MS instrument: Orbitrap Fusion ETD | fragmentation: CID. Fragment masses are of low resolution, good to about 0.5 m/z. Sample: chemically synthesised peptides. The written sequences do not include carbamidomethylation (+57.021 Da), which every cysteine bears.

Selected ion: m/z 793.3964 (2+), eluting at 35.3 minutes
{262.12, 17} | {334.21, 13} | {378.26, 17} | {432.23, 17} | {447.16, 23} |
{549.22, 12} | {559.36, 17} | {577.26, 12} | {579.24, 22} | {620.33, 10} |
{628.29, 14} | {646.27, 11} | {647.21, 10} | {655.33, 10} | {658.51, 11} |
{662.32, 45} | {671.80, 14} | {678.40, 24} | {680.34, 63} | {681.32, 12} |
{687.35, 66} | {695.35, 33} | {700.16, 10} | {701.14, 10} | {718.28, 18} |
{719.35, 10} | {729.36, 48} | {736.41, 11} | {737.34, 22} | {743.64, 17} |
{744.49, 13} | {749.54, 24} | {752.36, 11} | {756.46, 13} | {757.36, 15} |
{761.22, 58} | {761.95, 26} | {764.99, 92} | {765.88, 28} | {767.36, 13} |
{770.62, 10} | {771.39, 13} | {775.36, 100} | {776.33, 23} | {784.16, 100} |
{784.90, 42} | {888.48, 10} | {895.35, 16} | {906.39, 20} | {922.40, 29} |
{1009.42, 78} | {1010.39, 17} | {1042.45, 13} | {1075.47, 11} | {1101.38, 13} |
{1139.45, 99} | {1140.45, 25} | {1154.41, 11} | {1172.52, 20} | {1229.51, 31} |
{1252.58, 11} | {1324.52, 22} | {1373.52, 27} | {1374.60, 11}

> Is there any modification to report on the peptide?
Yes, it carries oxidation on M11.

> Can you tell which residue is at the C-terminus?
Arginine [R].

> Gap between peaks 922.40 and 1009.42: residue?
That is a gap of 87.02, so it matches serine (S) (residue mass 87.03).

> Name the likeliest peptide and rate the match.
VIGSGYSEITM(+15.99)AVSR (very high)

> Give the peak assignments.
precursor-H2O²⁺ 784.16, b(8)-H2O or y(7)-H2O 775.36, y(9) 1009.42, y(13)²⁺ 687.35, y(6) 680.34, y(6)-H2O 662.32, y(11) 1229.51, y(8) 922.40, y(13) 1373.52, y(5) 579.24, b(13) 1324.52, b(9) 906.39, y(10) 1172.52, y(4) 432.23, y(9)+i 1010.39, y(2) 262.12, y(6)+i 681.32, b(6) 577.26, a(6) 549.22, y(13)+i 1374.60, b(11) 1154.41, b(7)-H2O 646.27, b(9)-H2O 888.48

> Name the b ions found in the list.
b6, b9, b11 and b13.